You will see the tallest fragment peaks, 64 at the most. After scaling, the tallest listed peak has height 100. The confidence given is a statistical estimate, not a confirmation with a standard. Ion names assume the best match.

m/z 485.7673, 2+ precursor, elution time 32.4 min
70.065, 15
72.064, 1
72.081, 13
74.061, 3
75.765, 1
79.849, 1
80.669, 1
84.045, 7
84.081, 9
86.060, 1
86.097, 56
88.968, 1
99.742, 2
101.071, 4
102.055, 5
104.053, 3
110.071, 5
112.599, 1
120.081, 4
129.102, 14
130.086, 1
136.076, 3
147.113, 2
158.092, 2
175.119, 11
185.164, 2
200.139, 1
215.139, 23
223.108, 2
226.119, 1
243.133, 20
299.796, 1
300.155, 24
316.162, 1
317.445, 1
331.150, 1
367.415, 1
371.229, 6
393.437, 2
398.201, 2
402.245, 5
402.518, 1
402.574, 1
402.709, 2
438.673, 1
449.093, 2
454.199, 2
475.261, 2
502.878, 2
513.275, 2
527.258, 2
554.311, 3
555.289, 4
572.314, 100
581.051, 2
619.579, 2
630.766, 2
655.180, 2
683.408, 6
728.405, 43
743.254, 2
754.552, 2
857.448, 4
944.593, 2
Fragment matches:
ion	m/z
y1	175.119
y4	475.261
y5	572.314
y7	728.405
y8	857.448
b2	243.133
b3	300.155
y1-NH3	158.092
y5-NH3	555.289
a2	215.139
int. VPSN	398.201
P immonium	70.065
V immonium	72.081
E-H2O immonium	84.045
L/I immonium	86.097
E immonium	102.055
Peptide matches:
1. LEGVPSNVR | confident
Mods: none
Chemical formula: C41H71N13O14
Precursor error: -4.4 ppm
Bond coverage: 6 of 8
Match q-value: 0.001
Protein match: Cell polarity protein (A0A3Q0KF97)
Position in protein: 271-279
Species: Schistosoma mansoni
Residues whose order the peaks leave open: S6-V8

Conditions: Source species: Schistosoma mansoni. The sample: material: esophageal fragment of adult worm; time: adult, 45 days after mouse infection. Proteins were subjected to digestion with trypsin. What were the spectra measured on? Q Exactive HF.